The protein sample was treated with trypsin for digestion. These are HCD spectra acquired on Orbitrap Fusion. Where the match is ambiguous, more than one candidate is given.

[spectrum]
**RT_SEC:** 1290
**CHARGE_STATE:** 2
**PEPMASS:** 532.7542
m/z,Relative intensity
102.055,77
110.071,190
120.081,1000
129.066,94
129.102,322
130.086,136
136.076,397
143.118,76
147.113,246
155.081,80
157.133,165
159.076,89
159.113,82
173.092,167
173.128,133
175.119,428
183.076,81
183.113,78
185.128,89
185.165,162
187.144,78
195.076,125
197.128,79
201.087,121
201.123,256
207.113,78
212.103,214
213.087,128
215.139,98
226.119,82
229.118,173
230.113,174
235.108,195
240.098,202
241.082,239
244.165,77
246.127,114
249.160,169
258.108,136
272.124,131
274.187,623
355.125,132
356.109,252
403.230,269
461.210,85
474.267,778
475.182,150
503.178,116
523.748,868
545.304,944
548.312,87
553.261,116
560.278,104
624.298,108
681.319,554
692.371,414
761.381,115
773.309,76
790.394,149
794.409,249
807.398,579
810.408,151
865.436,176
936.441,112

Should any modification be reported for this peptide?
No modification to report.

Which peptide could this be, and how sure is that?
QEDFAAEVR, 0.99

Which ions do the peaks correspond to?
immonium F = 120.081; y5 = 545.304; precursor-18^2 = 523.748; y4 = 474.267; y2 = 274.187; y7 = 807.398; y1 = 175.119; y6 = 692.371; y3 = 403.230; internal-EV-28 = 201.123; b3-17 = 356.109; b2-17 = 241.082; b2-18 = 240.098; a2 = 230.113; internal-EV = 229.118; internal-AE-28 = 173.092; b2 = 258.108; b3-18 = 355.125; internal-AAE = 272.124; internal-AE = 201.087; b4-17 = 503.178; y8 = 936.441; internal-AE-18 = 183.076; immonium E = 102.055; b7-18 = 773.309

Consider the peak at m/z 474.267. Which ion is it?
The peak at m/z 474.267 is the ion y4, which here means the last 4 residues (AEVR), charge 1+.

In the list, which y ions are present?
y1, y2, y3, y4, y5, y6, y7 and y8.

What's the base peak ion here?
The peak at m/z 120.081 is the ion immonium F, which here means the immonium ion of phenylalanine.

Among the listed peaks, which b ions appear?
b2.